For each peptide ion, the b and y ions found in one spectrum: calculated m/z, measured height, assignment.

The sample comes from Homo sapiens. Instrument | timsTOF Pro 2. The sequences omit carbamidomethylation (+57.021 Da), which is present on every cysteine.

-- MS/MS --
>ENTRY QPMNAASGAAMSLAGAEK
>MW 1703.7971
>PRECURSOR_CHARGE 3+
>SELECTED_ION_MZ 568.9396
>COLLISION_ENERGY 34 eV
  357.159 / 82 <b3+>
  404.214 / 64 <y4+>
  475.251 / 53 <y5+>
  588.335 / 20 <y6+>
  613.276 / 100 <b6+>
  675.367 / 77 <y7+>
  757.330 / 53 <b8+>
  806.408 / 92 <y8+>
  828.367 / 49 <b9+>
  877.445 / 32 <y9+>
  899.404 / 33 <b10+>
  1005.503 / 81 <y11+>

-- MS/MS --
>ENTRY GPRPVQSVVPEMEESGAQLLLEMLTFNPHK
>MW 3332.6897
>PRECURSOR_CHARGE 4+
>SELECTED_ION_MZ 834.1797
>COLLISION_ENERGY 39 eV
  318.185 / 92 <b6++>
  495.267 / 20 <y4+>
  509.296 / 56 <b10++>
  642.336 / 45 <y5+>
  722.394 / 45 <b7+>
  743.383 / 100 <y6+>
  821.463 / 79 <b8+>
  856.464 / 38 <y15++>
  856.468 / 11 <y7+>
  920.531 / 58 <b9+>
  964.501 / 25 <y17++>
  1116.551 / 35 <y9+>
  1207.590 / 72 <y21++>
  1229.635 / 60 <y10+>
  1342.719 / 46 <y11+>

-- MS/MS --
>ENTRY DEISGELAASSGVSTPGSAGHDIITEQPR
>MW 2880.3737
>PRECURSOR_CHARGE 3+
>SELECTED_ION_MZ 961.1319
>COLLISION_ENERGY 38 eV
  245.077 / 36 <b2+>
  358.161 / 21 <b3+>
  400.230 / 46 <y3+>
  445.193 / 49 <b4+>
  529.273 / 39 <y4+>
  630.321 / 22 <y5+>
  631.257 / 34 <b6+>
  662.336 / 30 <y12++>
  739.373 / 40 <y14++>
  744.341 / 19 <b7+>
  789.897 / 84 <y15++>
  815.378 / 46 <b8+>
  833.413 / 44 <y16++>
  886.415 / 30 <b9+>
  911.458 / 29 <y18++>
  954.974 / 25 <y19++>
  973.447 / 30 <b10+>
  998.490 / 42 <y20++>
  1034.009 / 28 <y21++>
  1069.527 / 17 <y22++>
  1069.995 / 31 <b23++>
  1117.501 / 18 <b12+>
  1126.069 / 100 <y23++>
  1126.537 / 26 <b24++>
  1190.591 / 25 <y24++>
  1216.569 / 6 <b13+>
  1219.101 / 33 <y25++>
  1262.617 / 27 <y26++>

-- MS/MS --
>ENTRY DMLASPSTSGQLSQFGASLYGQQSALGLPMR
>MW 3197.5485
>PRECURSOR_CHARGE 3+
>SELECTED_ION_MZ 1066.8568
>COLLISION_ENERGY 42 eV
  247.075 / 35 <b2+>
  360.159 / 62 <b3+>
  403.212 / 100 <y3+>
  431.196 / 46 <b4+>
  516.296 / 29 <y4+>
  518.228 / 20 <b5+>
  573.318 / 38 <y5+>
  615.281 / 45 <b6+>
  660.840 / 5 <y12++>
  686.402 / 34 <y6+>
  803.360 / 35 <b8+>
  844.471 / 46 <y8+>
  972.530 / 35 <y9+>
  1075.472 / 6 <b11+>
  1100.588 / 36 <y10+>
  1157.609 / 31 <y11+>
  1188.557 / 12 <b12+>
  1198.605 / 35 <y23++>
  1275.589 / 14 <b13+>
  1320.673 / 39 <y12+>
  1341.171 / 14 <y26++>
  1403.647 / 19 <b14+>
  1433.757 / 5 <y13+>

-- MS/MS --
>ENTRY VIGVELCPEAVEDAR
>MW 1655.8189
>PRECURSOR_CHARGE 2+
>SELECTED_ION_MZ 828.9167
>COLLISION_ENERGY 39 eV
  369.250 / 45 <b4+>
  490.226 / 22 <y4+>
  498.292 / 100 <b5+>
  589.294 / 57 <y5+>
  611.376 / 56 <b6+>
  660.331 / 44 <y6+>
  771.407 / 42 <b7+>
  886.427 / 51 <y8+>
  1046.457 / 56 <y9+>
  1068.539 / 42 <b10+>
  1159.541 / 24 <y10+>
  1167.608 / 51 <b11+>
  1288.584 / 9 <y11+>
  1387.652 / 11 <y12+>

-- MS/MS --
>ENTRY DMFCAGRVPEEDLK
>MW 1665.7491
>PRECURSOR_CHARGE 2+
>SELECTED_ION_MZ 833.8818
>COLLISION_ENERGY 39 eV
  247.075 / 100 <b2+>
  260.197 / 74 <y2+>
  375.224 / 66 <y3+>
  682.232 / 40 <b6+>
  838.333 / 27 <b7+>
  937.402 / 34 <b8+>
  1042.553 / 43 <y9+>
  1407.567 / 64 <b12+>

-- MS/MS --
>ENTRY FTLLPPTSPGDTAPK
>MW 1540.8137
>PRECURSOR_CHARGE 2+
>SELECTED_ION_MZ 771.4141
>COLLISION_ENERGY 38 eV
  249.123 / 29 <b2+>
  362.207 / 100 <b3+>
  416.250 / 84 <y4+>
  685.352 / 64 <y7+>
  772.384 / 10 <y8+>
  857.477 / 58 <b8+>
  970.484 / 48 <y10+>
  1067.537 / 61 <y11+>
  1180.621 / 10 <y12+>